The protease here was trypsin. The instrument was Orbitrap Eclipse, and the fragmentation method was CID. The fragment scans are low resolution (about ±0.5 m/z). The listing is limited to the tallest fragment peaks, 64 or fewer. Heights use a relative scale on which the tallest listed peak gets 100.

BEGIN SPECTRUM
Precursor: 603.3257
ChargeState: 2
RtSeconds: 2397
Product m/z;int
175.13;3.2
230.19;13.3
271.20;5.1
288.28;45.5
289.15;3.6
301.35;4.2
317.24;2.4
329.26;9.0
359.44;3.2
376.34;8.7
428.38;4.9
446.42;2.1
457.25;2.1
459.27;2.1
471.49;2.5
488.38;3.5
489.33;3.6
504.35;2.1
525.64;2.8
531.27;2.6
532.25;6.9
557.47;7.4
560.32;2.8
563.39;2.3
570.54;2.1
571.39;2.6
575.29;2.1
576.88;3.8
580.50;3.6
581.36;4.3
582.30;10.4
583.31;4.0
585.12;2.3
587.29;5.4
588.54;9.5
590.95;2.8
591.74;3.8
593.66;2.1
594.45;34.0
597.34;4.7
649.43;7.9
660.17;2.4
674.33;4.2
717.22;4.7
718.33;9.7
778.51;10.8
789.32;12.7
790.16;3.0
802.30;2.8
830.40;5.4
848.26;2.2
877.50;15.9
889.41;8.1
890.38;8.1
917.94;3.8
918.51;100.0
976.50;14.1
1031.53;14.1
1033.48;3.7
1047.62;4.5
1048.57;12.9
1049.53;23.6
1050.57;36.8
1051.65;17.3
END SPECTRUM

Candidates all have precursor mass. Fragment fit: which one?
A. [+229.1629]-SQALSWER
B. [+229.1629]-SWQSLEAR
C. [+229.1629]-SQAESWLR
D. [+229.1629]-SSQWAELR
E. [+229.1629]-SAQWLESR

D, peptide [+229.1629]-SSQWAELR.

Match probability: 0.99
Matched peaks: 175.13 = y1, 271.20 = y2-NH3, 288.28 = y2, 317.24 = b1, 376.34 = a2, 488.38 = y4, 504.35 = a3, 532.25 = b3, 594.45 = p-H2O++, 674.33 = y5, 718.33 = b4, 789.32 = b5, 790.16 = b5 iso1, 802.30 = y6, 889.41 = y7, 918.51 = b6, 1031.53 = b7